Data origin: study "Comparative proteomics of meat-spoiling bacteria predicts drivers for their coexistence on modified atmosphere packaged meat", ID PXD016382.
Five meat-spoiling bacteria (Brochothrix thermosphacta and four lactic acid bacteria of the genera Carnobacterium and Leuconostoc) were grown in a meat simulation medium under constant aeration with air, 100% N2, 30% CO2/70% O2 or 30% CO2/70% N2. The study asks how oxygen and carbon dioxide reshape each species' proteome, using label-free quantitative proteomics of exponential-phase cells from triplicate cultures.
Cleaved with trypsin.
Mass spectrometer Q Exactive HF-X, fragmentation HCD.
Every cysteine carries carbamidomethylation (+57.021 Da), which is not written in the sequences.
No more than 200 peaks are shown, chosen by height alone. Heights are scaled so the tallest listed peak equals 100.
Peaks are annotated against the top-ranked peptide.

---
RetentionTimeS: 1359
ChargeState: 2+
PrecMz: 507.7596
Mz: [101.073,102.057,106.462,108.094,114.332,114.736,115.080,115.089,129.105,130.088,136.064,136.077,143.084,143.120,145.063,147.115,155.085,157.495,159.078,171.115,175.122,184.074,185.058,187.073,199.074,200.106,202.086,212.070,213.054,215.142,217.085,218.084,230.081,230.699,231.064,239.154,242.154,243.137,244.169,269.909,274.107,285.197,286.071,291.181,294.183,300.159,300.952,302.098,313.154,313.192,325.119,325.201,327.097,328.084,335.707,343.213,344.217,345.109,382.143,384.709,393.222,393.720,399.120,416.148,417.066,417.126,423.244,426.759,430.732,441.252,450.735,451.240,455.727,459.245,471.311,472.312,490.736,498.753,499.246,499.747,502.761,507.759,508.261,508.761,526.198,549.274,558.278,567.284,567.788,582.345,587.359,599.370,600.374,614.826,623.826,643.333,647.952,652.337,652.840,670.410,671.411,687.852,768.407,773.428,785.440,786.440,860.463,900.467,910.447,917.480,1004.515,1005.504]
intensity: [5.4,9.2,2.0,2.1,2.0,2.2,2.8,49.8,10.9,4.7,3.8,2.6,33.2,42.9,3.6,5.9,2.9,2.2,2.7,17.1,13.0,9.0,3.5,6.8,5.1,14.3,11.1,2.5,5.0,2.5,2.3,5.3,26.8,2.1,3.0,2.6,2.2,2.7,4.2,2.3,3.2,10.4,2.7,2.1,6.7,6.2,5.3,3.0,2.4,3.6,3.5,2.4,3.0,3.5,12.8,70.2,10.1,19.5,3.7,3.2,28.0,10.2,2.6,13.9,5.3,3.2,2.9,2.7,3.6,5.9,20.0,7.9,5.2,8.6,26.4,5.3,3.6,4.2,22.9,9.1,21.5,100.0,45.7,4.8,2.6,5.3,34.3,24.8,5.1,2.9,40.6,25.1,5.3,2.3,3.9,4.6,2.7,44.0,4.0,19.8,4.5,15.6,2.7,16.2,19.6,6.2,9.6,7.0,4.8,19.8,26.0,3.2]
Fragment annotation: 175.122: y1, 343.213: y3, 471.311: y4, 599.370: y5, 670.410: y6, 335.707: y6(2+), 785.440: y7, 393.222: y7(2+), 900.467: y8, 450.735: y8(2+), 230.081: b2, 345.109: b3, 416.148: b4, 325.201: y3-H2O, 582.345: y5-NH3, 768.407: y7-NH3, 384.709: y7-NH3(2+), 212.070: b2-H2O, 213.054: b2-NH3, 327.097: b3-H2O, 328.084: b3-NH3, 399.120: b4-NH3, 526.198: b5-H2O, 202.086: a2, 498.753: precursor-H2O(2+), 499.246: precursor-NH3(2+), 507.759: precursor(2+), 101.073: imm. Q, 344.217: y3+i, 393.720: y7(2+)+i, 451.240: y8(2+)+i, 472.312: y4+i, 499.747: precursor-NH3(2+)+i, 508.261: precursor(2+)+i, 508.761: precursor(2+)+2i, 600.374: y5+i, 671.411: y6+i, 786.440: y7+i
Rank 1: NDDAQKPAR
Conf.: almost certain, 99%
Formula: C40H67N15O16
Precursor error: +15.4 ppm
Share of listed intensity explained: 47%
Bond coverage: 7 of 8
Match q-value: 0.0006
From protein: Arginine--tRNA ligase (argS, A0AAW9K761)
Position in protein: 529-537
Termini: one end was not made by the enzyme